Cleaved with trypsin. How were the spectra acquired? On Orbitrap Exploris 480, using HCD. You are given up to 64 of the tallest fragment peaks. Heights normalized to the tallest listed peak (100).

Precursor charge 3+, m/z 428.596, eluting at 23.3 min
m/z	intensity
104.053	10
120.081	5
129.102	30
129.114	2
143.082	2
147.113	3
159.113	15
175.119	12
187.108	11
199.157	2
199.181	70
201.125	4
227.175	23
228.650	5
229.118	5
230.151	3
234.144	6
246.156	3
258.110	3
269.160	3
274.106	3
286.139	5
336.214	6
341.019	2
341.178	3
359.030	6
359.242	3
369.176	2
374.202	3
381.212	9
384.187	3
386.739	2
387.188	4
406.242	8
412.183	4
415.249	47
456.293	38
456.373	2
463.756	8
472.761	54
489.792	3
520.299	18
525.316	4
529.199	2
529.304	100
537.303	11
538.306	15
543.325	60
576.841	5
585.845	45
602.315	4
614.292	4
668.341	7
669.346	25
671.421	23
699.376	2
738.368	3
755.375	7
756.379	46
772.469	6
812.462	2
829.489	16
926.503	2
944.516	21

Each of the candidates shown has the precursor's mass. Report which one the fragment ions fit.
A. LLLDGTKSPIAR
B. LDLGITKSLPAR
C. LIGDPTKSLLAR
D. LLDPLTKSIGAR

A - LLLDGTKSPIAR. Looking at matched b and y ions, we get 17 for A, 11 for B, 7 for C and 5 for D.

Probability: 0.99
Peak identities:
  175.119 y(1)
  246.156 y(2)
  359.242 y(3)
  456.293 y(4)
  228.650 y(4)^2
  543.325 y(5)
  671.421 y(6)
  336.214 y(6)^2
  772.469 y(7)
  386.739 y(7)^2
  829.489 y(8)
  415.249 y(8)^2
  944.516 y(9)
  472.761 y(9)^2
  529.304 y(10)^2
  585.845 y(11)^2
  227.175 b(2)
  525.316 y(5)-H2O
  812.462 y(8)-NH3
  406.242 y(8)-H2O^2
  926.503 y(9)-H2O
  463.756 y(9)-H2O^2
  520.299 y(10)-H2O^2
  576.841 y(11)-H2O^2
  199.181 a(2)
  201.125 int(LD-CO)
  229.118 int(LD)
  230.151 int(TK)
  274.106 int(DGT)
  286.139 int(LDG)
  374.202 int(GTKS)
  387.188 int(LDGT)
  129.114 immonium R
Likely co-fragmented peptide: VSMGVFSK, 2+, precursor 427.73. Ions: y(1) 147.113, b(2) 187.108, y(2) 234.144, y(3) 381.212, y(5) 537.303, y(6) 668.341, y(7) 755.375